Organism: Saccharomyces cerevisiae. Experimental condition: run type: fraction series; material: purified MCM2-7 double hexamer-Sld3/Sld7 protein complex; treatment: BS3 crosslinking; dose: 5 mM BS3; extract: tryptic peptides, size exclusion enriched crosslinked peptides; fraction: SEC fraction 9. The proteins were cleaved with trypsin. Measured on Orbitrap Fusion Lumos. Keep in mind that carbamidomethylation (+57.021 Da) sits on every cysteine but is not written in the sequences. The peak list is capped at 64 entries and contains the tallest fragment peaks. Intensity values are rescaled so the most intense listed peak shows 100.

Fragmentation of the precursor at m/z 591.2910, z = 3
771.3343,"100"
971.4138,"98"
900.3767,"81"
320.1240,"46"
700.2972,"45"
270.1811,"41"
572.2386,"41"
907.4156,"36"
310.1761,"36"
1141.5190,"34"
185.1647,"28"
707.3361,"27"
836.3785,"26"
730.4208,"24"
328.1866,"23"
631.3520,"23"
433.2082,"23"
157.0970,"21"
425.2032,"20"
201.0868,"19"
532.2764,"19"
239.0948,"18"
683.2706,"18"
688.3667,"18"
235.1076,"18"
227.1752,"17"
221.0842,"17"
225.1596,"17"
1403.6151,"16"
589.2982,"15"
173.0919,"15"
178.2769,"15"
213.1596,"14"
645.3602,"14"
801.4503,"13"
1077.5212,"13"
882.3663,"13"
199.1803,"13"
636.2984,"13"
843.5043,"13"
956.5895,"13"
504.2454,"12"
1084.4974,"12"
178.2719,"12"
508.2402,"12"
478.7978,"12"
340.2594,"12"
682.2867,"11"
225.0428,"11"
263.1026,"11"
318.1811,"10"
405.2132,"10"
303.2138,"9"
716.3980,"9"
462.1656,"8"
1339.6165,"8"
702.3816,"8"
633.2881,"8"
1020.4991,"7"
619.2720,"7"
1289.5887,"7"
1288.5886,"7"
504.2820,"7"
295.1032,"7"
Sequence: GVLVDFGLAEAQM[+15.9949]DYK (0.99)
Precursor mass error: +0.8 ppm; Protein: Cell division control protein 7 (CDC7, P06243); Protein positions: 178-193; Protein's organism: Saccharomyces cerevisiae
Peaks accounted for: {"y6": 771.33, "y8": 971.41, "y7": 900.38, "int. DFG": 320.12, "y5": 700.30, "b3": 270.18, "y4": 572.24, "y8-64": 907.42, "y2": 310.18, "y10": 1141.52, "int. VL-28": 185.16, "y6-64": 707.34, "y7-64": 836.38, "int. LVD": 328.19, "int. DFGL": 433.21, "b2": 157.10, "y3": 425.20, "int. AE": 201.09, "y5-17": 683.27, "b7": 688.37, "int. DF-28": 235.11, "y12": 1403.62, "int. AE-28": 173.09, "int. VL": 213.16, "b8": 801.45, "y10-64": 1077.52, "y7-18": 882.37, "y5-64": 636.30, "y9": 1084.50, "y4-64": 508.24, "y5-18": 682.29, "int. DF": 263.10, "int. FGL": 318.18, "int. AQM[+15.9949]D": 462.17, "y12-64": 1339.62, "y9-64": 1020.50, "y11 13C": 1289.59, "y11": 1288.59}